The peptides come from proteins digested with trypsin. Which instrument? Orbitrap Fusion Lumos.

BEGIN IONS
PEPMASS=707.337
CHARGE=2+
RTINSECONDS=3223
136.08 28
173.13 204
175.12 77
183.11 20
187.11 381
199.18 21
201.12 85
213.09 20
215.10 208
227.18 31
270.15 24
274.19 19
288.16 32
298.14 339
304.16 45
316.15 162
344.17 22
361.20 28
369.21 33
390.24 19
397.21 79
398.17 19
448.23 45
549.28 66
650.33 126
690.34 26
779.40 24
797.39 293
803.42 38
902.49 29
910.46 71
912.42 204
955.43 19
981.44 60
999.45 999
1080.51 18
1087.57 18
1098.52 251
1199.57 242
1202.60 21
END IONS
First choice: N[Deamidated]VTVSN[Deamidated]FTTSWR
Assignment confidence: 0.98
Formula: C62H92N16O22; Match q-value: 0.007; Precursor neutral mass: 1412.659 Da
Peak assignments: internal VT-28 = 173.13, y1 = 175.12, internal VT-18 = 183.11, a2 = 187.11, internal VT = 201.12, b2 = 215.10, a3 = 288.16, b3-18 = 298.14, b3 = 316.15, y2-17 = 344.17, y2 = 361.20, b4-18 = 397.21, y3 = 448.23, y4 = 549.28, y5 = 650.33, y6 = 797.39, y7 = 912.42, y8-18 = 981.44, y8 = 999.45, y9-18 = 1080.51, y9 = 1098.52, y10 = 1199.57